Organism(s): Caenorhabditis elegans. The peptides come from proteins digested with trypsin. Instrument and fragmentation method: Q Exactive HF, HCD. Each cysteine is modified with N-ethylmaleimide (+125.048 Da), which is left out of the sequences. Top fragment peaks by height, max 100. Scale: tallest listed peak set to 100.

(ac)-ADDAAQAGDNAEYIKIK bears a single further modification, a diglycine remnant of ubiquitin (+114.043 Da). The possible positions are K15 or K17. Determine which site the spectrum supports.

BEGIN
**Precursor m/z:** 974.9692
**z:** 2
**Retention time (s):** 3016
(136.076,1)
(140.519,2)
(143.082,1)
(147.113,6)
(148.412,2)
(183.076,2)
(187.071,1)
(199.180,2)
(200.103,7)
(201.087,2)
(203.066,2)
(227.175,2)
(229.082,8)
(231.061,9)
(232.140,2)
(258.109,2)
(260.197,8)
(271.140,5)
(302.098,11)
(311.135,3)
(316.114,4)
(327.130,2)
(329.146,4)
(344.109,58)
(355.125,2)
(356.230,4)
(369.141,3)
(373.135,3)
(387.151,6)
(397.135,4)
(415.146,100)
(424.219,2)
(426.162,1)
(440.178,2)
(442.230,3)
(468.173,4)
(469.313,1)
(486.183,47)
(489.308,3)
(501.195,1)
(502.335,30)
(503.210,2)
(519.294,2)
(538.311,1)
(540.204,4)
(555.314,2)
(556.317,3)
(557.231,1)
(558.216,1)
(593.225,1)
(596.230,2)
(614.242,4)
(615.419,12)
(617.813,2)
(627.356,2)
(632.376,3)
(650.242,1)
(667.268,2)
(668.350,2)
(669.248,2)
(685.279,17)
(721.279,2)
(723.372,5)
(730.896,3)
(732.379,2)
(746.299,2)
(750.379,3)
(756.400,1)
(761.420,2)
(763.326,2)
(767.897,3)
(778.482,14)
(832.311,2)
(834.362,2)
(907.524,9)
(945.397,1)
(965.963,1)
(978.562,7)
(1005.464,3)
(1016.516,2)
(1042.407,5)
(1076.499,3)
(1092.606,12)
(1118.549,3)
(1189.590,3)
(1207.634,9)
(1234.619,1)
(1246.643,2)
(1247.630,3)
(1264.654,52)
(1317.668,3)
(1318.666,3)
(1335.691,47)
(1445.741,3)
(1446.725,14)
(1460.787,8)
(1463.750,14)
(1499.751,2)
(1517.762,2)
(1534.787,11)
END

Supporting ion data: y1 at 147.113 and y2 at 260.197. Fit: K15, not K17. The peptide is (ac)-ADDAAQAGDNAEYIK(gg)IK, with the modification on K15.

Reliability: almost certain
Peak assignments:
  147.113 y1
  260.197 y2
  502.335 y3
  615.419 y4
  778.482 y5
  907.524 y6
  978.562 y7
  1092.606 y8
  1207.634 y9
  1264.654 y10
  1335.691 y11
  668.350 y11^2
  1463.750 y12
  732.379 y12^2
  1534.787 y13
  767.897 y13^2
  229.082 b2
  344.109 b3
  415.146 b4
  486.183 b5
  614.242 b6
  685.279 b7
  1042.407 b11
  1246.643 y10-H2O
  1247.630 y10-NH3
  1318.666 y11-NH3
  1445.741 y12-H2O
  1446.725 y12-NH3
  723.372 y12-H2O^2
  1517.762 y13-NH3
  397.135 b4-H2O
  468.173 b5-H2O
  596.230 b6-H2O
  667.268 b7-H2O
  201.087 a2
  316.114 a3
  387.151 a4
  965.963 p-H2O^2
  143.082 internal-AA
  187.071 internal-DA
  200.103 internal-AQ
  203.066 internal-DD-CO
  231.061 internal-DD
  258.109 internal-DAA
  271.140 internal-AAQ
  302.098 internal-DDA
  356.230 internal-IK(gg)
  373.135 internal-DDAA
  469.313 internal-IK(gg)I
  519.294 internal-YIK(gg)
  632.376 internal-YIK(gg)I
  136.076 immonium Y